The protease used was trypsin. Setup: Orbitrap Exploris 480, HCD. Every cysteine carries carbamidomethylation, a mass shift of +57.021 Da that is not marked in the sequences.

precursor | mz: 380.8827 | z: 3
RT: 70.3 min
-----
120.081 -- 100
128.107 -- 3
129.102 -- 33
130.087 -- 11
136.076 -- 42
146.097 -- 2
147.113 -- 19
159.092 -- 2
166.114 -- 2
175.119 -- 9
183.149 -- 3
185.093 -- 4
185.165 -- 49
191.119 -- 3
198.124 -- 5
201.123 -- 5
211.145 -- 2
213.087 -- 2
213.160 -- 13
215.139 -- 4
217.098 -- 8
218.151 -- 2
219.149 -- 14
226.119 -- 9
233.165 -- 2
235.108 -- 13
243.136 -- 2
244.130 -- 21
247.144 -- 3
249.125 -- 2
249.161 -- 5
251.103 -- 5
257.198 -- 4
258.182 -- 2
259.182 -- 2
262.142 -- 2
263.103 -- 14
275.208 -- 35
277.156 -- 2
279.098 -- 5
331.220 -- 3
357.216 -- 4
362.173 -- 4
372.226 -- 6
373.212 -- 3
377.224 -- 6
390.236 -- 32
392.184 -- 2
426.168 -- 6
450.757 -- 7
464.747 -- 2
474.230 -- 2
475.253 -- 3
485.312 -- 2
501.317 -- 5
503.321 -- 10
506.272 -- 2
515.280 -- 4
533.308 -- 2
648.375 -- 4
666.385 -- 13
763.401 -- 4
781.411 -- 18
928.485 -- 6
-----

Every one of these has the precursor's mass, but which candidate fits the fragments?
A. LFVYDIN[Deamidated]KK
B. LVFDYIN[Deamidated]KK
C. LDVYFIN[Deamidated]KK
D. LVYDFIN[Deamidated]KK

B - LVFDYIN[Deamidated]KK. In terms of matched b and y ions, the counts are 5 for A, 10 for B, 4 for C and 7 for D.

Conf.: confident, 99%
Assigned peaks:
147.113,y1
275.208,y2
390.236,y3
503.321,y4
666.385,y5
781.411,y6
928.485,y7
464.747,y7^2
213.160,b2
475.253,b4
129.102,y1-H2O
130.087,y1-NH3
257.198,y2-H2O
258.182,y2-NH3
372.226,y3-H2O
373.212,y3-NH3
485.312,y4-H2O
763.401,y6-H2O
185.165,a2
219.149,internal-VF-CO
235.108,internal-FD-CO
244.130,internal-N[Deamidated]K
247.144,internal-VF
249.161,internal-YI-CO
251.103,internal-DY-CO
263.103,internal-FD
277.156,internal-YI
279.098,internal-DY
357.216,internal-IN[Deamidated]K
362.173,internal-VFD
392.184,internal-DYI
426.168,internal-FDY
120.081,imm. F
136.076,imm. Y